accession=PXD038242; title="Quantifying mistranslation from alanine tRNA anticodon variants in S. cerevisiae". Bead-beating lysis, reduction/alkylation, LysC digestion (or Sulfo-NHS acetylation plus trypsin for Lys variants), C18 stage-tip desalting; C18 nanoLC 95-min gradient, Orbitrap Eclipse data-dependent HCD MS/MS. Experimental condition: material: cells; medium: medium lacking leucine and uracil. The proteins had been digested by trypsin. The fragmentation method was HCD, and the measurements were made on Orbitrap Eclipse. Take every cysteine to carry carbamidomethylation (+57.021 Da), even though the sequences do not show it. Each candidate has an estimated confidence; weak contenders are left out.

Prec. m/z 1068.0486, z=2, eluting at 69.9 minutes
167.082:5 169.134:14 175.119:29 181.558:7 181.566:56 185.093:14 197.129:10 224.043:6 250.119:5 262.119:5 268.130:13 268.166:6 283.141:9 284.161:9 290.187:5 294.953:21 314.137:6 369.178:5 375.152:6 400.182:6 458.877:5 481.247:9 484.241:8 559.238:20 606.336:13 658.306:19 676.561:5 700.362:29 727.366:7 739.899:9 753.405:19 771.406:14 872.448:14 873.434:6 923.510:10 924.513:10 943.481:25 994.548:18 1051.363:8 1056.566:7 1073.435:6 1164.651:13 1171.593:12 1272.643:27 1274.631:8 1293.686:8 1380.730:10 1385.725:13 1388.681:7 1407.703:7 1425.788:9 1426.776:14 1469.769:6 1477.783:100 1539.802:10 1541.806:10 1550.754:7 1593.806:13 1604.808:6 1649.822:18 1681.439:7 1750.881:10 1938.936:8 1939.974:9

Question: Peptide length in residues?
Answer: Its length is 19 residues.

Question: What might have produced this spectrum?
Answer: VPSTTGDPSEK[+42.0106]AK[+42.0106]FGNIFR
Posterior probability: 90%

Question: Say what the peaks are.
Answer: 175.119: y1+; 606.336: y5+; 753.405: y6+; 923.510: y7+; 994.548: y8+; 1164.651: y9+; 1293.686: y10+; 1380.730: y11+; 1477.783: y12+; 1649.822: y14+; 1750.881: y15+; 197.129: b2+; 284.161: b3+; 658.306: b7+; 169.134: a2+; 314.137: internal-PSE; 375.152: internal-TTGD; 484.241: internal-PSEK[+42.0106]; 559.238: internal-PSTTGD; 924.513: y7+ iso1

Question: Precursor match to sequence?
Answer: Computed m/z 1068.0420, giving +6.2 ppm error.

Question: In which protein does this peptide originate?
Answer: Serine/threonine protein kinase KIN1 (KIN1, P13185), residues 625 to 643.

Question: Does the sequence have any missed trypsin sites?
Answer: Zero.

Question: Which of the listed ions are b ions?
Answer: b2, b3 and b7.